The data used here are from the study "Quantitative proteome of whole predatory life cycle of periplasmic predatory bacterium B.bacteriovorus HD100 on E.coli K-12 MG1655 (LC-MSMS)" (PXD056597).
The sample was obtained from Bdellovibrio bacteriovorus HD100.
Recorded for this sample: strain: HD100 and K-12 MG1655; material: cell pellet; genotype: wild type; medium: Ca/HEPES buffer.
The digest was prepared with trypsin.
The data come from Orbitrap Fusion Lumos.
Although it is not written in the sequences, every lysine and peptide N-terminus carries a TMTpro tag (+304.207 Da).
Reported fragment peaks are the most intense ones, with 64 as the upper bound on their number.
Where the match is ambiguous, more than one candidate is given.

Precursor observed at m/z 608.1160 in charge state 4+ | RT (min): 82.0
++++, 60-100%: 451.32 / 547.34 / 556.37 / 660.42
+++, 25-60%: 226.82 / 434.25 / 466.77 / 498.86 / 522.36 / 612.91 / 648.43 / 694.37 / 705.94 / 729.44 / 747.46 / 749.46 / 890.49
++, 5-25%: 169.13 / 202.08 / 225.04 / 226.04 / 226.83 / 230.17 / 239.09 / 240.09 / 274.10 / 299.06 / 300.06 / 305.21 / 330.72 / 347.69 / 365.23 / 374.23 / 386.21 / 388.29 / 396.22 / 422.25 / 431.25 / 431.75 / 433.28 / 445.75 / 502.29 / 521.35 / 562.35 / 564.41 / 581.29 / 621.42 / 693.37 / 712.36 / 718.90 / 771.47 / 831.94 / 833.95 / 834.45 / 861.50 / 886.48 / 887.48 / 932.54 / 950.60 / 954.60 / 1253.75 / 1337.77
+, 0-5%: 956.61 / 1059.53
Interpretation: ELLSNASDAIDKLK
Certainty: 99%
Close rivals: nothing close
PTMs: only the fixed ones; Chemical formula: C89[13C]21H188N20[15N]6O33; Calculated mass: 2428.4359 Da; Mass error: -0.4 ppm; Explained intensity: 52%; Cleavages seen: 13 of 13; From protein: Chaperone protein HtpG (htpG, P61184); Organism: Bdellovibrio bacteriovorus
Assignments: 451.32 y1 | 564.41 y2 | 498.86 y3++ | 556.37 y4++ | 612.91 y5++ | 648.43 y6++ | 705.94 y7++ | 749.46 y8++ | 434.25 b1 | 547.34 b2 | 660.42 b3 | 747.46 b4 | 861.50 b5 | 932.54 b6 | 729.44 b4-H2O | 202.08 SN internal | 274.10 ASD internal | 305.21 whole tag